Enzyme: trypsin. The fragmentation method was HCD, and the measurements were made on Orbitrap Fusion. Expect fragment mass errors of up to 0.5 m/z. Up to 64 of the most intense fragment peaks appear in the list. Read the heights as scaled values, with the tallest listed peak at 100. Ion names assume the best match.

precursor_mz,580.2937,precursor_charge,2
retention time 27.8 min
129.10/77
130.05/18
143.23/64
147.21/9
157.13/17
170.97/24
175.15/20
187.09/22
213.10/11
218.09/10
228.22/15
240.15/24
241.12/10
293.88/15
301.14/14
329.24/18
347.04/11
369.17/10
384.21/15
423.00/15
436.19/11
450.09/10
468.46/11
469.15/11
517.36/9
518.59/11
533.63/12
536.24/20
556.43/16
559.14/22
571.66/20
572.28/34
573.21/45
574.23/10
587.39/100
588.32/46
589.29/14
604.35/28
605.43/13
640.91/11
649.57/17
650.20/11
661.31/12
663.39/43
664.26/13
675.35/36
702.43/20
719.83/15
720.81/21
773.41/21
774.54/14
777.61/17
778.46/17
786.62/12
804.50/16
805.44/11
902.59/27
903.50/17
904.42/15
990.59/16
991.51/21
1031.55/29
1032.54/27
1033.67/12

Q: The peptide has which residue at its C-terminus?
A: It is arginine (R).

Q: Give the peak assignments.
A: {"175.15": "y1", "587.39": "y5", "702.43": "y6", "773.41": "y7", "902.59": "y8", "1031.55": "y9", "573.21": "b5", "157.13": "y1-H2O", "240.15": "b2-H2O", "369.17": "b3-H2O", "574.23": "b5 13C", "588.32": "y5 13C", "903.50": "y8 13C"}

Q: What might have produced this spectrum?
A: KEEADPLAMR (confidence 0.99)

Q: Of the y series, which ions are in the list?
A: y1, y5, y6, y7, y8 and y9.

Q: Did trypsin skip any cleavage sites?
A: n = 1; after K1.

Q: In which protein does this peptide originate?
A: 3-hydroxybutyryl-CoA dehydratase (croR, A0A1S1NVD2), residues 142 to 151.